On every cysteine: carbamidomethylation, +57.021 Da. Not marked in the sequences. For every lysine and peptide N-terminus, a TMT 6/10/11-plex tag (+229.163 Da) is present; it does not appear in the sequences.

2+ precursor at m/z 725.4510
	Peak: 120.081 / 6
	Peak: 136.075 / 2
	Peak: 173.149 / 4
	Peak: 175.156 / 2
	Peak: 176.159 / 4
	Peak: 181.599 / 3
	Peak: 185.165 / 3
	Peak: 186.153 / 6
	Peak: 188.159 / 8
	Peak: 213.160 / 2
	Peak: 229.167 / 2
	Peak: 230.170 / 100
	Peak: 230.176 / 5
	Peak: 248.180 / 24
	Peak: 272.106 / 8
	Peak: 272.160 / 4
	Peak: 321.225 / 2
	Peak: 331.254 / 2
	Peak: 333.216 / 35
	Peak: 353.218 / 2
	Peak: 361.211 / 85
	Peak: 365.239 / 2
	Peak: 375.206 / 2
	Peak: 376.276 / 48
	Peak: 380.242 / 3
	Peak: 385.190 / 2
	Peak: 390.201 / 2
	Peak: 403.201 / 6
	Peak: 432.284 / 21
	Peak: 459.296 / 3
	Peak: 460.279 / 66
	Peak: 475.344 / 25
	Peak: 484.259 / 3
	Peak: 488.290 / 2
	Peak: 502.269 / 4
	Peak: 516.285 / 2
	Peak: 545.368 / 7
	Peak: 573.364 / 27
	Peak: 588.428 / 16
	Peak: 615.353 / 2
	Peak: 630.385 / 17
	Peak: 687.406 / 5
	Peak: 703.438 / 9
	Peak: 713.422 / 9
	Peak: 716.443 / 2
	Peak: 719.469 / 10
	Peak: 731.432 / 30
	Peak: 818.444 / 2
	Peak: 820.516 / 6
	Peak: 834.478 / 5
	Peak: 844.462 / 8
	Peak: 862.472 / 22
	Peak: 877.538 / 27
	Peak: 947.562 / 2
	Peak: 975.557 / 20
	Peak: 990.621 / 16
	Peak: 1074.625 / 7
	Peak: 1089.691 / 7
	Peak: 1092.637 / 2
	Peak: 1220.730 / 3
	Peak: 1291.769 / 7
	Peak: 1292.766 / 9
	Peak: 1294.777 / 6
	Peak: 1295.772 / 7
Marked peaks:
ion	m/z
internal VI-CO	185.165
internal VI	213.160
intact tag	230.170
internal IGT	272.160
a1	333.216
b1	361.211
y1	376.276
internal IGTM	403.201
a2	432.284
b2	460.279
y2	475.344
a3	545.368
b3	573.364
y3	588.428
b4	630.385
a5	703.438
b5-H2O	713.422
prec-H2O++	716.443
y4	719.469
b5	731.432
y5	820.516
a6	834.478
b6-H2O	844.462
b6	862.472
y6	877.538
a7	947.562
b7	975.557
y7	990.621
b8	1074.625
y8	1089.691
Candidate sequences:
1. MVIGTMLVK (99%)
Modifications: only the fixed ones; Calculated monoisotopic mass: 1448.8865 Da; Mass error: +0.7 ppm; Cleavages seen: 8 of 8; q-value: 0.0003; Neutral mass: 1448.887 Da; Order not shown by the fragments: none

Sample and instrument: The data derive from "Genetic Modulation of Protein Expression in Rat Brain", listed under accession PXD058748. Organism of origin: Rattus norvegicus. Recorded for this sample: material: whole brain. Digestion was done with trypsin. Setup: Orbitrap Fusion, HCD.